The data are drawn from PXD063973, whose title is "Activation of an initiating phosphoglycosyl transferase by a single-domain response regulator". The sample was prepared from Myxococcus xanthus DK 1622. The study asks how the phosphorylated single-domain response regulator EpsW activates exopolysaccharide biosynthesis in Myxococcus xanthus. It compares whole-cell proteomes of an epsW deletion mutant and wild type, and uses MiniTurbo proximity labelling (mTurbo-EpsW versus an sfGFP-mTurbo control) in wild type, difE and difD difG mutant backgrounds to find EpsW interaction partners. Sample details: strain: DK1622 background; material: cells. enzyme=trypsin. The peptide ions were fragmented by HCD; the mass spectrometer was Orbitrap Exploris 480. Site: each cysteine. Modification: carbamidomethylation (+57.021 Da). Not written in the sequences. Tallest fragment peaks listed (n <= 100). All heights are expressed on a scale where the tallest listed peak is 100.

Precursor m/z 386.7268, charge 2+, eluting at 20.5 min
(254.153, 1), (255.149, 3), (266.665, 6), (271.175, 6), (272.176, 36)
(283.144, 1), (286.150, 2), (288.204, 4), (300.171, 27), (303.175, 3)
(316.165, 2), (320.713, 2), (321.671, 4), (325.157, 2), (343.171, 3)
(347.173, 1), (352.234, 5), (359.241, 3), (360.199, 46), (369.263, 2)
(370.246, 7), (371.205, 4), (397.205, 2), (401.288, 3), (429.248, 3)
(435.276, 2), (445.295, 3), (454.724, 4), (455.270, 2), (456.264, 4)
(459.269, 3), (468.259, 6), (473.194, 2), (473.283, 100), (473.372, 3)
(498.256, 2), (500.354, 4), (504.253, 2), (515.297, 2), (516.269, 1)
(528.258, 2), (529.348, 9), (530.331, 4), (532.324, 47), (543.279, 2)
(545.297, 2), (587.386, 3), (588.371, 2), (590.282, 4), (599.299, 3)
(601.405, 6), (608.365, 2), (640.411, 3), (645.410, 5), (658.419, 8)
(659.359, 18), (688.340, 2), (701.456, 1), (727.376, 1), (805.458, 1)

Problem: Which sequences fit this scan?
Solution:
1. LWIGAGR, very high

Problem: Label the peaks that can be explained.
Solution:
y3	303.175
y4	360.199
y5	473.283
y6	659.359
b2	300.171
y3-NH3	286.150
y4-NH3	343.171
y6-NH3++	321.671
a2	272.176

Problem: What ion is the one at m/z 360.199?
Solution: It is y4 at m/z 360.199: the last 4 residues (GAGR), charge 1+.

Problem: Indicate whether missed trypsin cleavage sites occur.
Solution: No.

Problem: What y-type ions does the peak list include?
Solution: y3, y4, y5 and y6.

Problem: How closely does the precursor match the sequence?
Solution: The m/z calculates to 386.7269, so the error is -0.1 ppm.